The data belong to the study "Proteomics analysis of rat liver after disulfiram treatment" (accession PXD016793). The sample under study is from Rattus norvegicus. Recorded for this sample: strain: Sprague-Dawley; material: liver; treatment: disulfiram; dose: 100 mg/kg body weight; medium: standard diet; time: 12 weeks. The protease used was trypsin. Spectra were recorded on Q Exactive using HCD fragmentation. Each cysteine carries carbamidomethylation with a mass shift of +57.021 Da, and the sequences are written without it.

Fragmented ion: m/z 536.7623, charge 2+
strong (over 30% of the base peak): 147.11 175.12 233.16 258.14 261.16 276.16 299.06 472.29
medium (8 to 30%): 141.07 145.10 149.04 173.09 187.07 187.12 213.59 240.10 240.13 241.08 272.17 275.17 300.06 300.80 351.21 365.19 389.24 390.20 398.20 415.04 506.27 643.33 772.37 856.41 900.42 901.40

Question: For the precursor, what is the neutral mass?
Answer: Computed: 1071.510 Da. Method: (m/z − 1.00728) × 2.

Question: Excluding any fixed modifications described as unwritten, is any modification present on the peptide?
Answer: The answer is no.

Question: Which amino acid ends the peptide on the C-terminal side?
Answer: Arginine, symbol R.

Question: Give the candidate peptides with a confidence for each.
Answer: TAQEHSFPR
Chance of being right: 99%
Not ruled out: n/a

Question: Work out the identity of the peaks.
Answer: 145.10 a2+ | 173.09 b2+ | 175.12 y1+ | 272.17 y2+ | 506.27 y4+ | 643.33 y5+ | 772.37 y6+ | 900.42 y7+

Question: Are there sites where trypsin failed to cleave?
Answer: No missed sites.